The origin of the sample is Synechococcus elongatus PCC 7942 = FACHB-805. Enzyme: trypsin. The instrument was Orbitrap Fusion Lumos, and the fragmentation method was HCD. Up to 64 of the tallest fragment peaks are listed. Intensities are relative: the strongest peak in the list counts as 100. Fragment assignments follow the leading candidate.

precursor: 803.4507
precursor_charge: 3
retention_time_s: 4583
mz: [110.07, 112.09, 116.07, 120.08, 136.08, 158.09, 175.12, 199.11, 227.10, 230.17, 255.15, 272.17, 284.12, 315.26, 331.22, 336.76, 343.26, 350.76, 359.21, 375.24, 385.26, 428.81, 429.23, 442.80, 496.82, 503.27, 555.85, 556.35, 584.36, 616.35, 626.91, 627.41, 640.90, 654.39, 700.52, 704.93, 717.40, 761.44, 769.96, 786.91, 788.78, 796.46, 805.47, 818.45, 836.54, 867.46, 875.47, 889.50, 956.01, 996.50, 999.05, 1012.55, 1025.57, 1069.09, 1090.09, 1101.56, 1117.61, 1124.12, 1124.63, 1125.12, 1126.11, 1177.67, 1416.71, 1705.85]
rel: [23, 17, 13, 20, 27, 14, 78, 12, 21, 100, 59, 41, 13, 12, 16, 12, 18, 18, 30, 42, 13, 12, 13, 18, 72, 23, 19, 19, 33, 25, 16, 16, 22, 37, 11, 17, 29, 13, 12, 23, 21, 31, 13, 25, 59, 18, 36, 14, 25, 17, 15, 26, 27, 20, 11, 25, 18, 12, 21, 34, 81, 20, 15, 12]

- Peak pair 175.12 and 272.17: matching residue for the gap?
  The match is proline (P): gap 97.05, residue mass 97.05.

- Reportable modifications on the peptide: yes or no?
  Yes. To be listed: a TMT 6/10/11-plex tag on the N-terminus.

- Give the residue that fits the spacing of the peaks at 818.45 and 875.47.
  Spacing 57.02 -> glycine (G), residue mass 57.02.

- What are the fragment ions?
  230.17: whole tag | 175.12: y1 | 496.82: y8++ | 836.54: y7 | 255.15: y2-NH3 | 272.17: y2 | 654.39: y11++ | 875.47: b7 | 359.21: b1 | 717.40: b5 | 1025.57: y19++ | 1012.55: b17++ | 616.35: b4 | 956.01: b16++ | 818.45: b6 | 1101.56: b9 | 503.27: b3 | 786.91: b13++ | 227.10: int. PE | 1069.09: b18++ | 1177.67: y10-NH3 | 112.09: immonium R-NH3 | 331.22: a1 | 1416.71: b12 | 158.09: y1-NH3 | 284.12: int. GPE | 385.26: y3 | 199.11: int. PE-CO

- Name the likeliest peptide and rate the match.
    [TMT6plex]-EGSLTTGPELSDRPLQLLPR (confidence 0.99)

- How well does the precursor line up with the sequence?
  The theoretical m/z is 803.4497, which gives an error of +1.2 ppm.